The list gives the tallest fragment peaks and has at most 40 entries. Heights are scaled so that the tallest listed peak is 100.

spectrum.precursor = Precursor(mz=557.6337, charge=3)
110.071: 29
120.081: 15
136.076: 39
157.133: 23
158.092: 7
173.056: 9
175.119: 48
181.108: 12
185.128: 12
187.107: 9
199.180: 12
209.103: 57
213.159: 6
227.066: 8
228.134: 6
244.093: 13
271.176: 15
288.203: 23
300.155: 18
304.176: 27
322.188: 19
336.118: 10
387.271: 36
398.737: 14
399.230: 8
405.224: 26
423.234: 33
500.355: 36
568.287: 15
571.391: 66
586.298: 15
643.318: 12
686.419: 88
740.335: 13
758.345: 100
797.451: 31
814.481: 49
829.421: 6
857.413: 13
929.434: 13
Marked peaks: 110.071 -> imm H | 136.076 -> imm Y | 157.133 -> internal-AL-CO | 158.092 -> y(1)-NH3 | 173.056 -> internal-GD | 175.119 -> y(1) | 181.108 -> a(2) | 185.128 -> internal-AL | 209.103 -> b(2) | 213.159 -> internal-LV | 228.134 -> internal-VQ | 244.093 -> internal-QD | 271.176 -> y(2)-NH3 | 288.203 -> y(2) | 300.155 -> internal-DAL | 304.176 -> b(3)-H2O | 322.188 -> b(3) | 336.118 -> internal-YGD | 387.271 -> y(3) | 398.737 -> y(7)-H2O++ | 399.230 -> y(7)-NH3++ | 405.224 -> b(4)-H2O | 423.234 -> b(4) | 500.355 -> y(4) | 568.287 -> b(5)-H2O | 571.391 -> y(5) | 586.298 -> b(5) | 643.318 -> b(6) | 686.419 -> y(6) | 740.335 -> b(7)-H2O | 758.345 -> b(7) | 797.451 -> y(7)-NH3 | 814.481 -> y(7) | 829.421 -> a(8) | 857.413 -> b(8)
Rank 1: HALTYGDVQDALVLR
Confidence in the match: secure, 99%
Runners-up: -
Formula: C74H119N21O23
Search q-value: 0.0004
Stretches of unproven order: H1-A2

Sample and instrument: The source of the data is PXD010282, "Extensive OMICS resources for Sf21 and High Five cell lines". The study covers Spodoptera frugiperda and Trichoplusia ni. The sample: strain: Sf21; material: cells; extract: tryptic peptides, high pH reversed-phase prefractionated; method: MaxQuant Andromeda peak list, HCD FTMS. Protein cleavage by trypsin. Fragment m/z values are singly charged equivalents where a charge could be assigned, and as recorded otherwise.